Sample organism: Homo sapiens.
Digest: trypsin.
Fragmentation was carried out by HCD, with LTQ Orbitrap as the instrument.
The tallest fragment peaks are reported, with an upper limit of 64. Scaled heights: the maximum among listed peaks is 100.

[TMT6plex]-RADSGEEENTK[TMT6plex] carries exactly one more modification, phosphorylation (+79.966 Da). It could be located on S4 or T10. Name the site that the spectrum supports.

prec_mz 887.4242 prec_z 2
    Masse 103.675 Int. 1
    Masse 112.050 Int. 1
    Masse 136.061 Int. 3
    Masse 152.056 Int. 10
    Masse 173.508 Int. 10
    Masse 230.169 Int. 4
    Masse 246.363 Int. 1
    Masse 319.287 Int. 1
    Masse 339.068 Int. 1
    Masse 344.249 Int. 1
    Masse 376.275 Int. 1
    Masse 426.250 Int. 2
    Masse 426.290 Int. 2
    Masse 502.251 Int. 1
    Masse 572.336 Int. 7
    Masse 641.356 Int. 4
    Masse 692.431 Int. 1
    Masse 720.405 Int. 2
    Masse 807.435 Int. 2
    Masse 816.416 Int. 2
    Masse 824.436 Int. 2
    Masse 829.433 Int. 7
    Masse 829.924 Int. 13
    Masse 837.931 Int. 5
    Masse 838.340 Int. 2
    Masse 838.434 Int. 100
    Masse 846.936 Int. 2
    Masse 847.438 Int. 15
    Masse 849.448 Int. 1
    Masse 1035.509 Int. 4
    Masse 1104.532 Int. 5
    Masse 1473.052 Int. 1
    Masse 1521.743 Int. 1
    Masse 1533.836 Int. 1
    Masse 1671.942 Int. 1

A fit to y4 at 720.405, y5 at 849.448 and y7 at 1035.509 is obtained with S4 and not with T10. The modification is assigned to S4: [TMT6plex]-RADS[Phospho]GEEENTK[TMT6plex].

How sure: 0.99
Peak annotations:
230.169 whole tag
376.275 y1
572.336 b3
641.356 b4-H3PO4
720.405 y4
838.434 prec-H3PO4^2
849.448 y5
1035.509 y7
1104.532 y8-H3PO4